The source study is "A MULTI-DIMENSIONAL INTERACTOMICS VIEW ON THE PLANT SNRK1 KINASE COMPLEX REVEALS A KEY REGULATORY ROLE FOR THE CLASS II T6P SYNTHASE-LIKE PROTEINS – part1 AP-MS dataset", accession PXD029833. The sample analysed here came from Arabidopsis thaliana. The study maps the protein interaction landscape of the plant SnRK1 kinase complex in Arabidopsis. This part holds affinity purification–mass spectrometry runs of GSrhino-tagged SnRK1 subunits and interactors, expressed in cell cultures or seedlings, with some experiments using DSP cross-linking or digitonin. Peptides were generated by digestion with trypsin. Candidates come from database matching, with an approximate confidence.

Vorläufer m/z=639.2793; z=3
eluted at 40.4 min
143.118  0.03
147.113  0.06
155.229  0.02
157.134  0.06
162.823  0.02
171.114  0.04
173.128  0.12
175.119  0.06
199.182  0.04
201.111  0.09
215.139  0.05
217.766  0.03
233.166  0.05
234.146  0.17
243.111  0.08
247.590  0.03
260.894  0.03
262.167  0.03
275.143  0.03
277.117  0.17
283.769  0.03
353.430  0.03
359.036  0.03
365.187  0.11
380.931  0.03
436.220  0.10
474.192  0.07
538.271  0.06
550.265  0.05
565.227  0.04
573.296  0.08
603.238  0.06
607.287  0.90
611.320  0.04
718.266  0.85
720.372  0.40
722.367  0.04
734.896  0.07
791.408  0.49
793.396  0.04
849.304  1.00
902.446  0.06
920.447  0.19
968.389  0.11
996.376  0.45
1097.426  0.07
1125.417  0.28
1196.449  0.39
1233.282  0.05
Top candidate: DRSDEDMFEAIGNAMSK
Conf.: secure
Chemical formula: C77H122N22O31S2
Monoisotopic mass: 1914.8088 Da
Intensity explained: 82%
Bonds covered: 13 of 16
Source protein: Probable alpha,alpha-trehalose-phosphate synthase [UDP-forming] 7 (TPS7, Q9LMI0)
Residues: 779-795
Protein's organism: Arabidopsis thaliana
Cleavage: one end was not made by the enzyme
Residues whose order the peaks leave open: D1-D4
Fragment ions:
143.118	int(IG-CO)
147.113	y1
171.114	int(IG)
234.146	y2
243.111	int(GNA)
277.117	int(FE)
365.187	y3
436.220	y4
474.192	b4
550.265	y5
603.238	b5
607.287	y6
718.266	b6
720.372	y7
791.408	y8
849.304	b7
902.446	y9-H2O
920.447	y9
996.376	b8
1097.426	a9
1125.417	b9
1196.449	b10